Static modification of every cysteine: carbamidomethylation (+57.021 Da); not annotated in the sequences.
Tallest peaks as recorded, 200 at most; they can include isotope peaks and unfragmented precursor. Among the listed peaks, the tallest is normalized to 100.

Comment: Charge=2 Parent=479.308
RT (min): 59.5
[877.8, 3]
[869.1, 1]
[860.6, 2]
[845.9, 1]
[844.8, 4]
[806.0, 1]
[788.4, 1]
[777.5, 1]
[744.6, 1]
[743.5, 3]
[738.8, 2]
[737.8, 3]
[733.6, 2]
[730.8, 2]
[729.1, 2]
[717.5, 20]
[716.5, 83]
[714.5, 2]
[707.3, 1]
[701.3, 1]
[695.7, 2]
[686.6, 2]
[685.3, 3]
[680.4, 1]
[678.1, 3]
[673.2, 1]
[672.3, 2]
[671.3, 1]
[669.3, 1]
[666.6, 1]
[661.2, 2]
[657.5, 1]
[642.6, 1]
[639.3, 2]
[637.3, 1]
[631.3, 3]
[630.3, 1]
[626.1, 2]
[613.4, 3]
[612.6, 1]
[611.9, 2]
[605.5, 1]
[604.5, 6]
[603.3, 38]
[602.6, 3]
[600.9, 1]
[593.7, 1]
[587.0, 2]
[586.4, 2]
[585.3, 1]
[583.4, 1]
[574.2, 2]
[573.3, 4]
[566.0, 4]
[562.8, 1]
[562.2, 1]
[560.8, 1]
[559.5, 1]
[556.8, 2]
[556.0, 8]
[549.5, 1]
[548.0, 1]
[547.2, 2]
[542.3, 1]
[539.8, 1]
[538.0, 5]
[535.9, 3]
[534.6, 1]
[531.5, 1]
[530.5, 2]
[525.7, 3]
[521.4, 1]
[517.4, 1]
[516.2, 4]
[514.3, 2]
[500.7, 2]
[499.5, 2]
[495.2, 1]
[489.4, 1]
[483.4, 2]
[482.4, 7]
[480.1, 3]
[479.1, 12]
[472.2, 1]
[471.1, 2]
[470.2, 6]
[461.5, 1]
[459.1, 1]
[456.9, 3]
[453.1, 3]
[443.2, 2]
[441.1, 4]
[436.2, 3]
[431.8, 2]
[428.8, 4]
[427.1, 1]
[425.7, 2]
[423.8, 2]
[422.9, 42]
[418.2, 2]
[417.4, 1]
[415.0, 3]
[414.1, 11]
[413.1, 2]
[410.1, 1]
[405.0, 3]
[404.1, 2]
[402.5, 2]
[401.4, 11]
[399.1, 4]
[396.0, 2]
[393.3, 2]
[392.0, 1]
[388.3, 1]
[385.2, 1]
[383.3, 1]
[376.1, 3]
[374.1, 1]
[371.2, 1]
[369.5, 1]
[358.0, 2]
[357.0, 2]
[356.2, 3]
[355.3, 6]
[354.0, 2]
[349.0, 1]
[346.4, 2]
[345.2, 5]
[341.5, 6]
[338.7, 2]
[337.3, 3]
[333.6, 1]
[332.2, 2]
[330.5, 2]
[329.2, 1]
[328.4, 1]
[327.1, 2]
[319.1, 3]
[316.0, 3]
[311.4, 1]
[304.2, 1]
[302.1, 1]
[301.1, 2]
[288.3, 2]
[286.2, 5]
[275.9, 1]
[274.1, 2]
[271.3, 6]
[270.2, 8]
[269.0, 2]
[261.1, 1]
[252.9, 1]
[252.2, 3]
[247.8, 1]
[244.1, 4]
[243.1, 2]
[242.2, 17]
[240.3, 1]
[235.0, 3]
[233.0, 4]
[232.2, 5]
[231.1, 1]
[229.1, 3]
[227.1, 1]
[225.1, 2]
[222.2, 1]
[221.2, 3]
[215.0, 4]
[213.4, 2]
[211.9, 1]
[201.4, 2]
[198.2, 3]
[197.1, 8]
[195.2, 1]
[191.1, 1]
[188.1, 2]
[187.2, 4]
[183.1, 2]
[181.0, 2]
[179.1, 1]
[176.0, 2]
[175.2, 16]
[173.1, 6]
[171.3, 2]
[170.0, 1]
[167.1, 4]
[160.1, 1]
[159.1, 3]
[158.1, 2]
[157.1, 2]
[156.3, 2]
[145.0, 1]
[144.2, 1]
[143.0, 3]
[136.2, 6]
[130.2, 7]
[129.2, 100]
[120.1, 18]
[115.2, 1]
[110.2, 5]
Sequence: IKLSDLLR - almost certain
Modifications: none; Calculated monoisotopic mass: 956.6019 Da; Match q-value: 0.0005; Measured neutral mass: 956.601 Da
Identified fragments:
| m/z | ion |
|---|---|
| 158.1 | y(1)-NH3 |
| 175.2 | y(1) |
| 225.1 | b(2)-NH3 |
| 242.2 | b(2) |
| 270.2 | y(2)-H2O |
| 288.3 | y(2) |
| 337.3 | b(3)-H2O |
| 355.3 | b(3) |
| 401.4 | y(3) |
| 402.5 | y(3) M+1 |
| 422.9 | y(7)++ |
| 603.3 | y(5) |
| 604.5 | y(5) M+1 |
| 716.5 | y(6) |
| 717.5 | y(6) M+1 |

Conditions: The sample was taken from Methylorubrum extorquens PA1. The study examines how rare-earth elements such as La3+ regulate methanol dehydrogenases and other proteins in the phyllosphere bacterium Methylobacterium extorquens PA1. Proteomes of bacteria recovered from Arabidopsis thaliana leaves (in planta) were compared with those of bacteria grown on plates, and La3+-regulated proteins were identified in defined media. Sample conditions: strain: PA1; material: bacterial cells. enzyme=trypsin. Peptides were fragmented with HCD and the spectra were recorded on Orbitrap Fusion. Fragment masses are of low resolution, good to about 0.5 m/z.